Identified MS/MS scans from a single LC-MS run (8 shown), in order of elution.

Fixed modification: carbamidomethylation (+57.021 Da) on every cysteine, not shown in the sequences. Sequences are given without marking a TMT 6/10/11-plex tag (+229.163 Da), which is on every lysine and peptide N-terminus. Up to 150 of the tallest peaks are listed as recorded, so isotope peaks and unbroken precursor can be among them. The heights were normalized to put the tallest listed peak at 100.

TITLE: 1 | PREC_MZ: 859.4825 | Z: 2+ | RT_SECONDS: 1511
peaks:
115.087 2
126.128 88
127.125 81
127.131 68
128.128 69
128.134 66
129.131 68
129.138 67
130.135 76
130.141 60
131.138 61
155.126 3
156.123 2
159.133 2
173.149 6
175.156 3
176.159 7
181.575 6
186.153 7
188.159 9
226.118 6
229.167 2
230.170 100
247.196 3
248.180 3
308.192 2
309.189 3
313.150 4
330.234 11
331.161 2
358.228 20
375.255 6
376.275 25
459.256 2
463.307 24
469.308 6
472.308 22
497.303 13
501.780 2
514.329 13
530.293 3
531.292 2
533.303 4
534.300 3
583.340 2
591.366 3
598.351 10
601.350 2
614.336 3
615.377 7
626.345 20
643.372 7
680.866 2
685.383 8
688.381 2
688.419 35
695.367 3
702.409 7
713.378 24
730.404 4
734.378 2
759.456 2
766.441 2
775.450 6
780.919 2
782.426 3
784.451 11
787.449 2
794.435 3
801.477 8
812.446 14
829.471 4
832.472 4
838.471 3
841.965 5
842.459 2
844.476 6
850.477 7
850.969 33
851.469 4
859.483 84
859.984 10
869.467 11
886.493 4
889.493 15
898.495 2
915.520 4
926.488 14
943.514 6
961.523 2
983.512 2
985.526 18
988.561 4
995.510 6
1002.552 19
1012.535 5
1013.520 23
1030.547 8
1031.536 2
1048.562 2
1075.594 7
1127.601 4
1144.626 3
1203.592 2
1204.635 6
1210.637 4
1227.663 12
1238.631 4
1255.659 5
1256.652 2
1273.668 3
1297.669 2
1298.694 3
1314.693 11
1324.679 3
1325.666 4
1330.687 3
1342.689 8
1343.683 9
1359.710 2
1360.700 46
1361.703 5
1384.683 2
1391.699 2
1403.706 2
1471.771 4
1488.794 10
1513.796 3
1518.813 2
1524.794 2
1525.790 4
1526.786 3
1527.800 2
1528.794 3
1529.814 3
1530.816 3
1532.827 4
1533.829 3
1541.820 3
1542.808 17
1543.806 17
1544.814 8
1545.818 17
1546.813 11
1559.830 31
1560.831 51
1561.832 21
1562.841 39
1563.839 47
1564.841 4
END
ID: QRESVGGSPQSK
Probability correct: 99%
What each peak is: {"230.170": "cleaved tag", "126.128": "tag reporter", "859.483": "p²⁺", "127.125": "tag reporter", "130.135": "tag reporter", "128.128": "tag reporter", "127.131": "tag reporter", "129.131": "tag reporter", "129.138": "tag reporter", "128.134": "tag reporter", "131.138": "tag reporter", "130.141": "tag reporter", "688.419": "y4", "850.969": "p-NH3²⁺", "376.275": "y1", "713.378": "b4-NH3", "463.307": "y2", "1013.520": "b8-NH3", "358.228": "b1", "626.345": "b3-NH3", "1002.552": "a8", "889.493": "y7", "812.446": "b5-NH3", "926.488": "b7-NH3", "497.303": "b2-NH3", "514.329": "b2", "1227.663": "a10", "330.234": "a1", "869.467": "b6-NH3", "1314.693": "a11", "859.984": "p²⁺ isotope", "1343.683": "b11 isotope", "801.477": "a5", "1342.689": "b11", "1030.547": "b8", "615.377": "a3", "850.477": "p-H2O²⁺", "643.372": "b3", "1075.594": "y9", "702.409": "a4", "943.514": "b7", "1204.635": "y10", "775.450": "y5", "1012.535": "b8-H2O", "1255.659": "b10", "832.472": "y6", "829.471": "b5", "730.404": "b4", "915.520": "a7", "851.469": "p-NH3²⁺ isotope", "1238.631": "b10-NH3", "886.493": "b6", "1325.666": "b11-NH3", "1127.601": "b9", "313.150": "int(SPQ)", "988.561": "y8", "1324.679": "b11-H2O", "591.366": "y3", "1256.652": "b10 isotope", "680.866": "y11²⁺"}

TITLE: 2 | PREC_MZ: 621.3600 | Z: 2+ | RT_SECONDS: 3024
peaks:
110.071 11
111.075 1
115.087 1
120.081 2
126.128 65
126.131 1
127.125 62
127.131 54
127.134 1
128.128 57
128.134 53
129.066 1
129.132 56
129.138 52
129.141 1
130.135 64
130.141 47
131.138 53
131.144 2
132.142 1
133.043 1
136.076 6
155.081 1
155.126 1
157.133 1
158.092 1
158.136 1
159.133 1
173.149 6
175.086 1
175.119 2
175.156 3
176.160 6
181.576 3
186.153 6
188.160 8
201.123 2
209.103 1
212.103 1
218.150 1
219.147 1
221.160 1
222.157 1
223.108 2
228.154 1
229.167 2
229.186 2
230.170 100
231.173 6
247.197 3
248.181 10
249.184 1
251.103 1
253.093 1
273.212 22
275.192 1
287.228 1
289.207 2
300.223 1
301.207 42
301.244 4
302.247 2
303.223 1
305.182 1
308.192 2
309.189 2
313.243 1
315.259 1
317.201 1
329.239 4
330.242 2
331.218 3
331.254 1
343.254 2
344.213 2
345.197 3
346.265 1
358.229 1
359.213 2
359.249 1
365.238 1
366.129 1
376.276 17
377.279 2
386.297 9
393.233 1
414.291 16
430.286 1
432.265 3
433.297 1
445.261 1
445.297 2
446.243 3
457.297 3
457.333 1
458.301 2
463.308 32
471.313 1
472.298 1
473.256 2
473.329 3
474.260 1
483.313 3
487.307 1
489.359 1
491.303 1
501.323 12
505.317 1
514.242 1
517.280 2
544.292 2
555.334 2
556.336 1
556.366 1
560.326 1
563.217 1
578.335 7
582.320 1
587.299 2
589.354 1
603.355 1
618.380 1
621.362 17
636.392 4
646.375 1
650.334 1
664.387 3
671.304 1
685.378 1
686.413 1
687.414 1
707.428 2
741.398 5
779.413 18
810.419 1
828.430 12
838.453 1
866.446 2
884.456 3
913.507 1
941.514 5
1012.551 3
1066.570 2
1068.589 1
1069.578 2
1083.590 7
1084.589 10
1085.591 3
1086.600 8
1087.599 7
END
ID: AISYDSK
Probability correct: 99%
What each peak is: {"230.170": "cleaved tag", "126.128": "tag reporter", "130.135": "tag reporter", "127.125": "tag reporter", "128.128": "tag reporter", "129.132": "tag reporter", "127.131": "tag reporter", "131.138": "tag reporter", "128.134": "tag reporter", "129.138": "tag reporter", "130.141": "tag reporter", "301.207": "b1", "463.308": "y2", "273.212": "a1", "779.413": "b5", "376.276": "y1", "621.362": "p²⁺", "414.291": "b2", "501.323": "b3", "828.430": "y5", "386.297": "a2", "578.335": "y3", "136.076": "imm(Y)", "231.173": "cleaved tag isotope", "741.398": "y4", "941.514": "y6", "636.392": "a4", "664.387": "b4", "473.329": "a3", "483.313": "b3-H2O", "223.108": "int(SY-CO)", "866.446": "b6", "377.279": "y1 isotope", "131.144": "tag reporter", "445.297": "y2-H2O", "201.123": "int(IS)", "366.129": "int(SYD)", "646.375": "b4-H2O", "132.142": "tag reporter isotope", "126.131": "tag reporter", "251.103": "int(SY)", "127.134": "tag reporter", "129.141": "tag reporter", "810.419": "y5-H2O", "560.326": "y3-H2O", "359.249": "y1-NH3", "838.453": "a6"}

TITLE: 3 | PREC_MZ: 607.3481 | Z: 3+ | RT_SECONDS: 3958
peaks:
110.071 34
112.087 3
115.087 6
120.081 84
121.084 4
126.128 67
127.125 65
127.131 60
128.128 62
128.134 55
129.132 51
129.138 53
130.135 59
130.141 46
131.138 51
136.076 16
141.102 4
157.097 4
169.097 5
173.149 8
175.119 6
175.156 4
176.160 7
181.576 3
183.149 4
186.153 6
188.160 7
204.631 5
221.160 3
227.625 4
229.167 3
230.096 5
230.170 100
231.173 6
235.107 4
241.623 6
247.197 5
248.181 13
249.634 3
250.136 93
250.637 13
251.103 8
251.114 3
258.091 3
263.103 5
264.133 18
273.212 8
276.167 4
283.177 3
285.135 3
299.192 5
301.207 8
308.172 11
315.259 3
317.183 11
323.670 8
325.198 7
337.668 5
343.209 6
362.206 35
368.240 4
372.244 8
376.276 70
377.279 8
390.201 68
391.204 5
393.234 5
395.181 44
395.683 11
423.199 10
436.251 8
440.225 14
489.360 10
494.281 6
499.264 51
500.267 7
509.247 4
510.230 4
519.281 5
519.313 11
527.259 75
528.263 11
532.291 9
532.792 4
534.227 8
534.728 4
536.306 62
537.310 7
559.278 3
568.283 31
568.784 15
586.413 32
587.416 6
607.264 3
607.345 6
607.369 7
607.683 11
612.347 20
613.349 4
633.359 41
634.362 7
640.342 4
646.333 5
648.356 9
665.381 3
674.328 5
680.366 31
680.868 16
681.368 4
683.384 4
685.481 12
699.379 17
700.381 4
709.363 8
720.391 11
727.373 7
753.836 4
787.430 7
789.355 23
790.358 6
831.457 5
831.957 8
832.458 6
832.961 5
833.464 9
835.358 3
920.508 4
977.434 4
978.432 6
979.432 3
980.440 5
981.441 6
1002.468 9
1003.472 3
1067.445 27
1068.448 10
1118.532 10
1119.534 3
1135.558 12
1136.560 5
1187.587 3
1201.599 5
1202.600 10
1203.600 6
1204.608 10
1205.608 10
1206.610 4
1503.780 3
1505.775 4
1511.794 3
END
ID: AAFERESDVPLK
Probability correct: 99%
What each peak is: {"230.170": "cleaved tag", "120.081": "imm(F)", "376.276": "y1", "126.128": "tag reporter", "127.125": "tag reporter", "128.128": "tag reporter", "127.131": "tag reporter", "130.135": "tag reporter", "128.134": "tag reporter", "129.138": "tag reporter", "129.132": "tag reporter", "131.138": "tag reporter", "130.141": "tag reporter", "586.413": "y3", "568.283": "b8²⁺", "568.784": "b8²⁺ isotope", "685.481": "y4", "1135.558": "b8", "519.313": "b3", "607.683": "p³⁺ isotope", "1118.532": "b8-NH3", "489.360": "y2", "648.356": "b4", "273.212": "a1", "372.244": "b2", "377.279": "y1 isotope", "301.207": "b1", "787.430": "b5-NH3", "607.345": "p³⁺", "231.173": "cleaved tag isotope", "587.416": "y3 isotope", "1136.560": "b8 isotope", "121.084": "imm(F) isotope", "1119.534": "b8-NH3 isotope", "112.087": "imm(R-NH3)", "559.278": "b8-H2O²⁺"}
Further peaks fit a co-eluting peptide: CHFDYDPARDSLSPCK, 4+, precursor 607.30. Ions: b2 527.259, y2 536.306, y3 633.359, b3 674.328, y4 720.391, b4 789.355, y6 920.508, b6 1067.445

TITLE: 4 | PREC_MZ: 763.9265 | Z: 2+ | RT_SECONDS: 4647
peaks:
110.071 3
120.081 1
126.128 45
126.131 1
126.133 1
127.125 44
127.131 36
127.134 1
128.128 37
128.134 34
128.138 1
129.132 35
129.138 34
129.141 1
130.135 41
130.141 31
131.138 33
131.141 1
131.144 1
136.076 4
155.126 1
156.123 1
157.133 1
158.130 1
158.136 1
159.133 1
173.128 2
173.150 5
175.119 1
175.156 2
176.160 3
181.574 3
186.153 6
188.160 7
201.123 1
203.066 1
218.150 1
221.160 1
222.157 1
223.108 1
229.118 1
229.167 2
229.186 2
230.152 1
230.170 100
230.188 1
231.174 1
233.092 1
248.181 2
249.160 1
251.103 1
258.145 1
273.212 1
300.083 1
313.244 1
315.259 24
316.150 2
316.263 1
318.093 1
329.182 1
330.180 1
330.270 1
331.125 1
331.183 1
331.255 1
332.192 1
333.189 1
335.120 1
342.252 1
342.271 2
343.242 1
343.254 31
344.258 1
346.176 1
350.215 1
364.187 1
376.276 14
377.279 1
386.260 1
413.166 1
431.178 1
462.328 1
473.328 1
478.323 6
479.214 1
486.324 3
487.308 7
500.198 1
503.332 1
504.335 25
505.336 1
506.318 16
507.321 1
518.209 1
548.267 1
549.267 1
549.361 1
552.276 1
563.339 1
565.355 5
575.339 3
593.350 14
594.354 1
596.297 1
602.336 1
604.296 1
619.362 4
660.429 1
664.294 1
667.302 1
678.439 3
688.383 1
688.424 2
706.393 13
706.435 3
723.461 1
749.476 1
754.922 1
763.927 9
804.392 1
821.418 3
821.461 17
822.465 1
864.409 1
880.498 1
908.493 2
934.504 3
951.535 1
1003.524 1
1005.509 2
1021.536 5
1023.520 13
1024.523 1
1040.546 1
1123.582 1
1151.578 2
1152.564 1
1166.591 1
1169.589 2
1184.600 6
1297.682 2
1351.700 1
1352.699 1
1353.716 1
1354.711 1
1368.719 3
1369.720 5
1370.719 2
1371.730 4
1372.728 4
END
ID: LYSLDSDQK
Probability correct: 99%
What each peak is: {"230.170": "cleaved tag", "126.128": "tag reporter", "127.125": "tag reporter", "130.135": "tag reporter", "128.128": "tag reporter", "127.131": "tag reporter", "129.132": "tag reporter", "129.138": "tag reporter", "128.134": "tag reporter", "131.138": "tag reporter", "343.254": "b1", "130.141": "tag reporter", "504.335": "y2", "315.259": "a1", "821.461": "b5", "506.318": "b2", "593.350": "b3", "376.276": "y1", "706.393": "y4", "1023.520": "b7", "763.927": "p²⁺", "487.308": "y2-NH3", "478.323": "a2", "1184.600": "y8", "565.355": "a3", "1021.536": "y7", "619.362": "y3", "136.076": "imm(Y)", "706.435": "b4", "575.339": "b3-H2O", "678.439": "a4", "486.324": "y2-H2O", "821.418": "y5", "934.504": "y6", "908.493": "b6", "1151.578": "b8", "688.424": "b4-H2O", "316.150": "int(SLD)", "173.128": "int(SL-CO)", "1005.509": "b7-H2O", "251.103": "int(YS)", "201.123": "int(SL)", "346.176": "int(YSL-H2O)", "231.174": "cleaved tag isotope", "223.108": "int(YS-CO)", "203.066": "int(DS)", "880.498": "a6", "1003.524": "y7-H2O", "1123.582": "a8", "688.383": "y4-H2O", "126.131": "tag reporter", "479.214": "int(YSLD)", "229.118": "int(LD)", "505.336": "y2 isotope", "1024.523": "b7 isotope", "129.141": "tag reporter", "127.134": "tag reporter", "1166.591": "y8-H2O", "754.922": "p-H2O²⁺", "594.354": "b3 isotope", "233.092": "int(YS-H2O)", "377.279": "y1 isotope", "364.187": "int(YSL)", "316.263": "a1 isotope", "344.258": "b1 isotope", "131.144": "tag reporter", "131.141": "tag reporter", "128.138": "tag reporter", "300.083": "int(DSD-H2O)", "126.133": "tag reporter", "431.178": "int(LDSD)", "318.093": "int(DSD)", "822.465": "b5 isotope", "331.125": "int(SDQ)", "507.321": "b2 isotope", "602.336": "y3-NH3", "804.392": "y5-NH3"}

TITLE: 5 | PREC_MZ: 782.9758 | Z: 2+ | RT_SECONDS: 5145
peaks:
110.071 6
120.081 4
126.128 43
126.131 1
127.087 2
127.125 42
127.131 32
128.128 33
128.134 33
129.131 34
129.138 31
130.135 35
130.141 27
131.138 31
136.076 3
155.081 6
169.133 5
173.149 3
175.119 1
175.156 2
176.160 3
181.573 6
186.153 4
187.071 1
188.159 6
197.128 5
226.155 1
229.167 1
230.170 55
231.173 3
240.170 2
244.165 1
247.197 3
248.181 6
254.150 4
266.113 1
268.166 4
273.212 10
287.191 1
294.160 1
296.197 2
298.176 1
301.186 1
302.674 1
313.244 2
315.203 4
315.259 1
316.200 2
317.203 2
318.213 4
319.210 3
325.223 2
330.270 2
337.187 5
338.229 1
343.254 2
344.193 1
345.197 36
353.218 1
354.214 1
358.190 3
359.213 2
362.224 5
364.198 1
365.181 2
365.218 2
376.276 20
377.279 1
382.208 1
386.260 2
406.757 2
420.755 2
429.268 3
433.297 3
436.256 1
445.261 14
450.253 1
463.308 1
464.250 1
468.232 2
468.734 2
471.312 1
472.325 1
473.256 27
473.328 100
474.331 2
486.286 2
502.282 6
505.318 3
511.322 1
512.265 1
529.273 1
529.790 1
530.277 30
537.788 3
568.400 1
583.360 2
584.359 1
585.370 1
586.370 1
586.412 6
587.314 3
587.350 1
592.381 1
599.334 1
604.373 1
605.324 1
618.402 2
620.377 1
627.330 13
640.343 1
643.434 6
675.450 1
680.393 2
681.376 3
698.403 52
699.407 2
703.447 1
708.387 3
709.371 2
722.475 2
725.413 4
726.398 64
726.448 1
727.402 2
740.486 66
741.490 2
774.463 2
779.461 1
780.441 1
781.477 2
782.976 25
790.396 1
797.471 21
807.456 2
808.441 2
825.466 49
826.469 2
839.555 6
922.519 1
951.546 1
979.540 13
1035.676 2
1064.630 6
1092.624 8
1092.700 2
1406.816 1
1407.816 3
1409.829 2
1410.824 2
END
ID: DQGPVVPGLPK
Probability correct: 99%
What each peak is: {"473.328": "y2", "740.486": "y5", "726.398": "b5", "230.170": "cleaved tag", "698.403": "a5", "825.466": "b6", "126.128": "tag reporter", "127.125": "tag reporter", "345.197": "b1", "130.135": "tag reporter", "129.131": "tag reporter", "128.128": "tag reporter", "128.134": "tag reporter", "127.131": "tag reporter", "131.138": "tag reporter", "129.138": "tag reporter", "530.277": "b3", "130.141": "tag reporter", "473.256": "b2", "782.976": "p²⁺", "797.471": "a6", "376.276": "y1", "445.261": "a2", "627.330": "b4", "979.540": "b8", "1092.624": "b9", "155.081": "int(GP)", "643.434": "y4", "839.555": "y6", "586.412": "y3", "1064.630": "a9", "502.282": "a3", "169.133": "int(PV-CO)", "197.128": "int(PV)", "268.166": "int(PGL)", "254.150": "int(GPV)", "708.387": "b5-H2O", "231.173": "cleaved tag isotope", "709.371": "b5-NH3", "474.331": "y2 isotope", "807.456": "b6-H2O", "317.203": "a1", "127.087": "int(GP-CO)", "727.402": "b5 isotope", "1035.676": "y8", "741.490": "y5 isotope", "296.197": "int(PVV)", "774.463": "p-NH3²⁺", "365.218": "int(PGLP)", "808.441": "b6-NH3", "826.469": "b6 isotope", "1092.700": "y9", "699.407": "a5 isotope", "377.279": "y1 isotope", "599.334": "a4", "382.208": "int(QGPV)", "951.546": "a8", "353.218": "int(GPVV)", "922.519": "b7", "512.265": "b3-H2O", "126.131": "tag reporter", "568.400": "y3-H2O"}

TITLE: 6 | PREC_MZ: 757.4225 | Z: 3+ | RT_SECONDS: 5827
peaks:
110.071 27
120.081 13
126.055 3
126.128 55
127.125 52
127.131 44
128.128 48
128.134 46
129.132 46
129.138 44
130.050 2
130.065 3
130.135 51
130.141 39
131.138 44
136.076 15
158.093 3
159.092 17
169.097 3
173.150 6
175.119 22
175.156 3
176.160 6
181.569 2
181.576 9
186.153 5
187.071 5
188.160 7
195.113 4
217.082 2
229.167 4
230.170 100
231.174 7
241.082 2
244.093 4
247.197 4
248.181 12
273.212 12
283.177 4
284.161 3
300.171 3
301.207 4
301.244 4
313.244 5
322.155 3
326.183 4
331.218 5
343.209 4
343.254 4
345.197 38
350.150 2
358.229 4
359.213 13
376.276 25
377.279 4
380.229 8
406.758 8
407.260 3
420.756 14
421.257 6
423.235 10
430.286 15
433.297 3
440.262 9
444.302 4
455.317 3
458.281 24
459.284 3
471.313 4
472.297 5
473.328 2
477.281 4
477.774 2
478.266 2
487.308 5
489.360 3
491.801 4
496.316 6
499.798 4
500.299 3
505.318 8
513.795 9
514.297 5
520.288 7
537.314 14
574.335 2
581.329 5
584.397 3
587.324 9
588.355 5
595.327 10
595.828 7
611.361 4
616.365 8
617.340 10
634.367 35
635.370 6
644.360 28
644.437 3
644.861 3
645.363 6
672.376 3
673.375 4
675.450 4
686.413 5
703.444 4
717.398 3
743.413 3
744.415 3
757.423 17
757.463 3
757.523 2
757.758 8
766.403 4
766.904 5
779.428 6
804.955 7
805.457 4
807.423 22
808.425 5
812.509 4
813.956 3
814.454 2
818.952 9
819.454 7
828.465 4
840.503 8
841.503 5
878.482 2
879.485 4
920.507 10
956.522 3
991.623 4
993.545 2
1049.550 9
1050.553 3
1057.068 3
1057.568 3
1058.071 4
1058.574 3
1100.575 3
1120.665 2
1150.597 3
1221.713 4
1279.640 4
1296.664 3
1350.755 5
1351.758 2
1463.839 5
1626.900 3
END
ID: DLWYLETEKPPPPAR
Probability correct: 99%
What each peak is: {"230.170": "cleaved tag", "126.128": "tag reporter", "127.125": "tag reporter", "130.135": "tag reporter", "128.128": "tag reporter", "128.134": "tag reporter", "129.132": "tag reporter", "129.138": "tag reporter", "131.138": "tag reporter", "127.131": "tag reporter", "130.141": "tag reporter", "345.197": "b1", "634.367": "y6", "644.360": "b3", "458.281": "b2", "807.423": "b4", "175.119": "y1", "159.092": "imm(W)", "757.423": "p³⁺", "136.076": "imm(Y)", "430.286": "a2", "537.314": "y5", "920.507": "b5", "617.340": "y6-NH3", "423.235": "y4-NH3", "1049.550": "b6", "440.262": "y4", "818.952": "b9²⁺", "616.365": "a3", "757.758": "p³⁺ isotope", "520.288": "y5-NH3", "819.454": "b9²⁺ isotope", "231.174": "cleaved tag isotope", "804.955": "y12-H2O²⁺", "635.370": "y6 isotope", "645.363": "b3 isotope", "496.316": "y7²⁺", "779.428": "a4", "487.308": "int(EK)", "588.355": "int(TEK)", "1350.755": "y10", "1463.839": "y11", "808.425": "b4 isotope", "326.183": "y3-NH3", "991.623": "y7", "195.113": "int(PP)", "343.209": "y3", "611.361": "y9²⁺", "805.457": "y12-H2O²⁺ isotope", "1221.713": "y9", "1279.640": "b8", "158.093": "y1-NH3", "1050.553": "b6 isotope", "322.155": "int(WY-CO)", "813.956": "y12²⁺", "1626.900": "y12", "459.284": "b2 isotope", "1150.597": "b7", "717.398": "int(ETEK)", "455.317": "int(KP)", "169.097": "int(PA)", "300.171": "int(LW)", "1351.758": "y10 isotope", "1120.665": "y8", "814.454": "y12²⁺ isotope", "350.150": "int(WY)"}

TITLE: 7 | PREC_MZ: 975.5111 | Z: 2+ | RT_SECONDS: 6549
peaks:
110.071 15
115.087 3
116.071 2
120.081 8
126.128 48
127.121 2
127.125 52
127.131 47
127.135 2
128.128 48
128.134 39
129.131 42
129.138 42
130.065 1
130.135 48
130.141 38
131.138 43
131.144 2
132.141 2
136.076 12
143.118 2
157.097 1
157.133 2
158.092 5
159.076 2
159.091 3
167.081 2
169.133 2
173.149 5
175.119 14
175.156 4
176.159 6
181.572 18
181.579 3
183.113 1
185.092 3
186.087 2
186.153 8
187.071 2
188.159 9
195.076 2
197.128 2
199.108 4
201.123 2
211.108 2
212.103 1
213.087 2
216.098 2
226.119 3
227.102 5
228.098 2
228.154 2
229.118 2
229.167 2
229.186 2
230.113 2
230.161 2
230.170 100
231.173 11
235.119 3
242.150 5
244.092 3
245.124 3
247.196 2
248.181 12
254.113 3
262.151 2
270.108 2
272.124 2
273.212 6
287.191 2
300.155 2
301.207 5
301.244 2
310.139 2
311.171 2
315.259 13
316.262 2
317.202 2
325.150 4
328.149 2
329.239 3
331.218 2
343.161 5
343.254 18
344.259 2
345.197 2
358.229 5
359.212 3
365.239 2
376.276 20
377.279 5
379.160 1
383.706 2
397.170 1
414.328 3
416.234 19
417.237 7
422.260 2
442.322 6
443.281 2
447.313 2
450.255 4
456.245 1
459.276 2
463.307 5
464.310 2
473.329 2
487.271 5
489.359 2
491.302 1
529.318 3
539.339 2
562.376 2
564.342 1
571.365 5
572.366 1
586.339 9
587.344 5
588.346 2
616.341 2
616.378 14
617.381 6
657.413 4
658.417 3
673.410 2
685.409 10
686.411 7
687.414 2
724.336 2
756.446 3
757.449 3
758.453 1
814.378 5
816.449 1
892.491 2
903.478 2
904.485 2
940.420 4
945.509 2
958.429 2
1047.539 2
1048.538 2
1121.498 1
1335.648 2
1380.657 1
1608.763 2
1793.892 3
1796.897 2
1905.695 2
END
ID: LVENMSSGTADALGLSR
Probability correct: 99%
What each peak is: {"230.170": "cleaved tag", "127.125": "tag reporter", "126.128": "tag reporter", "128.128": "tag reporter", "130.135": "tag reporter", "127.131": "tag reporter", "131.138": "tag reporter", "129.138": "tag reporter", "129.131": "tag reporter", "128.134": "tag reporter", "130.141": "tag reporter", "343.254": "b1", "616.378": "y6", "175.119": "y1", "315.259": "a1", "231.173": "cleaved tag isotope", "685.409": "b4", "686.411": "b4 isotope", "442.322": "b2", "617.381": "y6 isotope", "571.365": "b3", "158.092": "y1-NH3", "657.413": "a4", "245.124": "y2-NH3", "658.417": "a4 isotope", "414.328": "a2", "344.259": "b1 isotope", "687.414": "b4 2nd isotope", "131.144": "tag reporter", "904.485": "b6 isotope", "127.135": "tag reporter", "903.478": "b6", "132.141": "tag reporter isotope", "262.151": "y2", "316.262": "a1 isotope", "127.121": "tag reporter", "1047.539": "b8", "816.449": "b5", "572.366": "b3 isotope"}
Further peaks fit a co-eluting peptide: ADIGVAMGIAGSDVSK, 2+, precursor 975.04. Ions: y1 376.276, b2 416.234, y2 463.307, b3 529.318, y3 562.376, b4 586.339, b6 756.446, y7 892.491

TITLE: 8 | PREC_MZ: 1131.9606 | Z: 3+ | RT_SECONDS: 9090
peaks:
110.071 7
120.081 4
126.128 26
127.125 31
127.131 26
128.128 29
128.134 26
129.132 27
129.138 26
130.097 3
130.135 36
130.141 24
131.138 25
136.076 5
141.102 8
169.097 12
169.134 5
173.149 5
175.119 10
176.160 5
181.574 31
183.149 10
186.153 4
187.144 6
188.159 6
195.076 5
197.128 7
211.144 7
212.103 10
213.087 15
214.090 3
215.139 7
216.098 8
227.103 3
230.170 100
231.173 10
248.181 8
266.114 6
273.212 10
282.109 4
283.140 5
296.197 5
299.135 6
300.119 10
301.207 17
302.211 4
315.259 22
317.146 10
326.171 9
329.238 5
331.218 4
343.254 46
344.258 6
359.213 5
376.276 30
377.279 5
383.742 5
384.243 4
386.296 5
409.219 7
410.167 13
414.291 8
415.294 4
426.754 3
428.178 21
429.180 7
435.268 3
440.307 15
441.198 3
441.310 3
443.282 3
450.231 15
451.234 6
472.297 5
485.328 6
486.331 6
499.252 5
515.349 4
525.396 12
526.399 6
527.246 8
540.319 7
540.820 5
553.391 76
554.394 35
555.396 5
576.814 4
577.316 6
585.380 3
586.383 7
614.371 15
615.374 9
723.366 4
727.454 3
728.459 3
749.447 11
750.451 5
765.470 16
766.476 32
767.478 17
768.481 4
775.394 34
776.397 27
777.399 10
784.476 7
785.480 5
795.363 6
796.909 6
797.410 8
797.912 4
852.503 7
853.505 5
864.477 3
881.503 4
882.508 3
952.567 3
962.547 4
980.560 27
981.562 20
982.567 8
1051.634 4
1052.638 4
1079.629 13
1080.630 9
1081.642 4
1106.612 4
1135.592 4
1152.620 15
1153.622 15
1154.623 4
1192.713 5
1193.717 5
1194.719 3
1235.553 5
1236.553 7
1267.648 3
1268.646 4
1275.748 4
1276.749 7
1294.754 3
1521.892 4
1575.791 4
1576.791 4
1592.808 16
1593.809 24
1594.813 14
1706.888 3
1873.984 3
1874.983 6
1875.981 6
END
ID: LPIPDSQVLTINPALPVEDAAEDYARK
Probability correct: 99%
What each peak is: {"230.170": "cleaved tag", "553.391": "b3", "343.254": "b1", "130.135": "tag reporter", "554.394": "b3 isotope", "766.476": "y4", "127.125": "tag reporter", "376.276": "y1", "128.128": "tag reporter", "129.132": "tag reporter", "980.560": "b7", "128.134": "tag reporter", "129.138": "tag reporter", "126.128": "tag reporter", "127.131": "tag reporter", "131.138": "tag reporter", "130.141": "tag reporter", "1593.809": "y12 isotope", "315.259": "a1", "428.178": "int(PDSQ)", "981.562": "b7 isotope", "767.478": "y4 isotope", "1592.808": "y12", "765.470": "b5", "1152.620": "y8", "1153.622": "y8 isotope", "440.307": "b2", "1594.813": "y12 2nd isotope", "1079.629": "b8", "525.396": "a3", "749.447": "y4-NH3", "231.173": "cleaved tag isotope", "300.119": "int(PDS)", "1080.630": "b8 isotope", "326.171": "int(IPD)", "982.567": "b7 2nd isotope", "527.246": "int(PDSQV)", "797.410": "y12²⁺ isotope", "429.180": "int(PDSQ) isotope", "852.503": "b6", "586.383": "y3-NH3", "1875.981": "y15 2nd isotope", "577.316": "y8²⁺ isotope", "344.258": "b1 isotope", "1874.983": "y15 isotope", "796.909": "y12²⁺", "526.399": "a3 isotope", "555.396": "b3 2nd isotope", "383.742": "y4²⁺", "283.140": "int(NPA)", "377.279": "y1 isotope", "1193.717": "b9 isotope", "136.076": "imm(Y)", "750.451": "y4-NH3 isotope", "853.505": "b6 isotope", "1192.713": "b9", "1275.748": "b10-H2O", "282.109": "int(PDS-H2O)", "576.814": "y8²⁺", "768.481": "y4 2nd isotope", "881.503": "y5", "1154.623": "y8 2nd isotope", "384.243": "y4²⁺ isotope", "1135.592": "y8-NH3", "1575.791": "y12-NH3", "1268.646": "y9 isotope", "797.912": "y12²⁺ 2nd isotope", "1051.634": "a8", "962.547": "b7-H2O", "515.349": "y2-NH3", "1576.791": "y12-NH3 isotope", "1052.638": "a8 isotope", "1081.642": "b8 2nd isotope", "441.310": "b2 isotope", "1194.719": "b9 2nd isotope", "1873.984": "y15", "864.477": "y5-NH3", "1267.648": "y9", "952.567": "a7", "882.508": "y5 isotope", "441.198": "int(PVED)"}

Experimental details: The material is from Mus musculus. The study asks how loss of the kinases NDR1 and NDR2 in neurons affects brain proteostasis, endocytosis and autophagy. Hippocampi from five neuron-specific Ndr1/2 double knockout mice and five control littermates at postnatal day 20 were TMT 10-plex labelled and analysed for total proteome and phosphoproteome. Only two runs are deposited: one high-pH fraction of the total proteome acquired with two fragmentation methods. Recorded for this sample: strain: C57BL/6J background; material: hippocampus; time: postnatal day 20; extract: total proteome (phospho-enrichment flow-through), high-pH reversed-phase fraction; tmt mix: 5 control and 5 Ndr1/2 double knockout hippocampi; fraction: high-pH fraction 4. Digest: trypsin. Fragment spectra were generated by HCD and measured on Orbitrap Eclipse.